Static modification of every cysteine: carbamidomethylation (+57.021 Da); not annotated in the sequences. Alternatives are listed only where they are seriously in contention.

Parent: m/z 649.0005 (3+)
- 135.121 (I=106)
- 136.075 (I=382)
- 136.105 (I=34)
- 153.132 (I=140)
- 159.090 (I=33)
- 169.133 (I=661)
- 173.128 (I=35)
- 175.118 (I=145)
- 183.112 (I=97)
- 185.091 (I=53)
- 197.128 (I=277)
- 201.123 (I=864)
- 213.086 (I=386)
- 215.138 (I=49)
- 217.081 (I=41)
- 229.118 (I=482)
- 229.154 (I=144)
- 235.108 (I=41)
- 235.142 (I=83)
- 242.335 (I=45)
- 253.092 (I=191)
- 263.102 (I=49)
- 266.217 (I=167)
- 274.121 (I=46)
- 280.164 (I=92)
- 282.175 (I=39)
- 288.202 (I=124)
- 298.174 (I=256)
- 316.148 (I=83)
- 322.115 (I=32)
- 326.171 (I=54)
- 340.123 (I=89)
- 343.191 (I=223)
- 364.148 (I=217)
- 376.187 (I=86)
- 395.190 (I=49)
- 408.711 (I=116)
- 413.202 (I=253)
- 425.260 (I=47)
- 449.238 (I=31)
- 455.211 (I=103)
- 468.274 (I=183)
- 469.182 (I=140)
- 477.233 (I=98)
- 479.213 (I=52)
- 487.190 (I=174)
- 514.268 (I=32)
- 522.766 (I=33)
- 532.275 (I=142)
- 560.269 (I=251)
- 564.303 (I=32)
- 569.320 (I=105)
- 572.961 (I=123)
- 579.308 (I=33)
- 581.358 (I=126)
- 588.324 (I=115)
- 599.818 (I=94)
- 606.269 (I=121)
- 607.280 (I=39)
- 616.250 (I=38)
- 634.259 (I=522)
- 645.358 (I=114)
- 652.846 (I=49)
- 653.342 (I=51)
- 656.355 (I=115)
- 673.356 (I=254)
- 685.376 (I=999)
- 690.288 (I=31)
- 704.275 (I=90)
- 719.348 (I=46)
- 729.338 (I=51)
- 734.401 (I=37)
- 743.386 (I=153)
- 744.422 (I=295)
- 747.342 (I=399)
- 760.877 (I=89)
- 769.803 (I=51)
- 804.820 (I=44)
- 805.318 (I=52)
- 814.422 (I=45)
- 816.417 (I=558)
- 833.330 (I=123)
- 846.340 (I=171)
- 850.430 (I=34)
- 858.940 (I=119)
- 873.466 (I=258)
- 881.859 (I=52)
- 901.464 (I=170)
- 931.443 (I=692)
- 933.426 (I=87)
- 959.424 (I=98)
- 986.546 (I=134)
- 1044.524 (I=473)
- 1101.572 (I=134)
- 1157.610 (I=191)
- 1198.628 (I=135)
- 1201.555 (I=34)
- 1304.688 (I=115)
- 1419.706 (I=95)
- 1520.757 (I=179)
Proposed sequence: VEPVTDFLLDMPYHIR - very high
Mods: none
Monoisotopic mass: 1943.9815 Da
Residues the ladder does not order: V1-E2
Annotation:
imm(Y): 136.075
internal PV-CO: 169.133
y1: 175.118
internal PV: 197.128
a2: 201.123
internal TD: 217.081
b2: 229.118
internal DF-CO: 235.108
internal DF: 263.102
y2: 288.202
a3: 298.174
internal VTD: 316.148
b3: 326.171
y5²⁺: 343.191
internal TDF: 364.148
internal DFL: 376.187
y6²⁺: 408.711
internal PVTD: 413.202
y3: 425.260
internal TDFL: 477.233
y8²⁺: 522.766
internal PVTDF: 560.269
y14³⁺: 572.961
y9²⁺: 579.308
y4: 588.324
y10²⁺: 652.846
y10²⁺ M+1: 653.342
internal PVTDFL: 673.356
y5: 685.376
y12²⁺: 760.877
y6: 816.417
y14-NH3²⁺: 850.430
y14²⁺: 858.940
a8: 873.466
b8: 901.464
y7: 931.443
y8: 1044.524
y9: 1157.610
y10: 1304.688
y11: 1419.706

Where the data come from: Biological source: Homo sapiens. Conditions of this sample: run type: fraction series; material: primary fibroblasts, quiescent; genotype: mixed 1:1: Atg5 knockout and wild type with vector; method: SILAC 13C6 Arg/Lys heavy (wild type) vs light (Atg5-/-), high-pH fractionation, Q Exactive; silac mix: heavy wild type plus vector, light Atg5-/-; fraction: fraction 5. Fragmentation was carried out by HCD.